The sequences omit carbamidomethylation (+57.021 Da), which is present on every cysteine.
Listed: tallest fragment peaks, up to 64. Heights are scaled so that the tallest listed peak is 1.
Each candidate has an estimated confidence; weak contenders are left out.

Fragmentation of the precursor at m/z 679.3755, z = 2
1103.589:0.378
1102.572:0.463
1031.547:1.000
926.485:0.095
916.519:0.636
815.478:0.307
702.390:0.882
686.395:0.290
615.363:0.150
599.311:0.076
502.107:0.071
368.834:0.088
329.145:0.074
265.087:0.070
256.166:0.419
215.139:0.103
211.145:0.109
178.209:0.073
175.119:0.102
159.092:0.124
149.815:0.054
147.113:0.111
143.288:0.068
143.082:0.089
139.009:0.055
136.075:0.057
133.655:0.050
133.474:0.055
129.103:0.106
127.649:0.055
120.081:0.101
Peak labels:
ion	m/z
y1	175.119
y5	615.363
y6	702.390
y7	815.478
y8	916.519
y9	1031.547
y10	1102.572
b2	143.082
b3	256.166
TL internal	215.139
Possible peptides: {"AALADTLSAQLQR": 0.99}
PTMs: none; Monoisotopic mass: 1356.7361 Da; Bond coverage: 8 of 12; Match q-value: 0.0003; Neutral mass: 1356.736 Da; Order not shown by the fragments: A9-Q12

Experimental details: The study covers Spodoptera frugiperda and Trichoplusia ni. Recorded for this sample: strain: High Five; material: cells; extract: tryptic peptides, high pH reversed-phase prefractionated; method: MaxQuant Andromeda peak list, HCD FTMS. Cleavage enzyme: trypsin. Multiply charged fragments may be listed at their singly charged m/z, since the data were charge-deconvoluted.